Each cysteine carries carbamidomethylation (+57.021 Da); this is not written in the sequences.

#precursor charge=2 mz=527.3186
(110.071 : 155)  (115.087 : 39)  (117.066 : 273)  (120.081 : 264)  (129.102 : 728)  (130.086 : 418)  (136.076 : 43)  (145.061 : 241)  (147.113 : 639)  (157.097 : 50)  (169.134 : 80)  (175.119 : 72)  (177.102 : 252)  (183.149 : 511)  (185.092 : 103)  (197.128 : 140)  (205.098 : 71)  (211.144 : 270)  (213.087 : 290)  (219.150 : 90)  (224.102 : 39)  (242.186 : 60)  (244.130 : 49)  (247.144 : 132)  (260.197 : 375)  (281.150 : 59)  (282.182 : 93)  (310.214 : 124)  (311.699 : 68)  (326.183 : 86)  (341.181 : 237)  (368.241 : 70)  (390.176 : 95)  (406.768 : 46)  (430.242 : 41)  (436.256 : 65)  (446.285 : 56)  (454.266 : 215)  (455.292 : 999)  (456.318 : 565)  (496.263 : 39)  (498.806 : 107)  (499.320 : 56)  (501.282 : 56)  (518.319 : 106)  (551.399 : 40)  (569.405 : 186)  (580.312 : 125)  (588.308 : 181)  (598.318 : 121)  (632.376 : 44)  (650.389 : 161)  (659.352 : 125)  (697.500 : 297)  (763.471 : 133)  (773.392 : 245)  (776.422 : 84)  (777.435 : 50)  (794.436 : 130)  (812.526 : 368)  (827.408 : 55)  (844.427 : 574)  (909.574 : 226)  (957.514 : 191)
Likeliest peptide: GSPDKLPVLK, very high
Mods: none | Elemental formula: C48H84N12O14 | Precursor error: -0.3 ppm | Matched intensity: 71% | Cleavages seen: 8 of 9 | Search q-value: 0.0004 | Observed mass: 1052.623 Da | Order taken from the database: P7-V8
Matched peaks:
- a2, 117.066
- y1-18, 129.102
- y1-17, 130.086
- b2, 145.061
- y1, 147.113
- internal-SP-28, 157.097
- internal-PV-28, 169.134
- internal-LP-28, 183.149
- internal-SP, 185.092
- internal-PV, 197.128
- internal-LP, 211.144
- internal-PD, 213.087
- b3-18, 224.102
- y2-18, 242.186
- internal-DK, 244.130
- y2, 260.197
- internal-LPV, 310.214
- internal-PDK, 341.181
- y7(2+), 406.768
- y8-18(2+), 446.285
- b9(2+), 454.266
- y8(2+), 455.292
- y4, 456.318
- y9(2+), 498.806
- parent-18(2+), 518.319
- y5, 569.405
- b6-18, 580.312
- b6, 598.318
- internal-PDKLPV, 650.389
- y6, 697.500
- b8-18, 776.422
- b8, 794.436
- y7, 812.526
- y8, 909.574

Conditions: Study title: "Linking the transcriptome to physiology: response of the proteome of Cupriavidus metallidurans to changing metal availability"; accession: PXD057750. Origin (species): Cupriavidus metallidurans CH34. enzyme=trypsin. Acquired on Orbitrap Exploris 480 with HCD.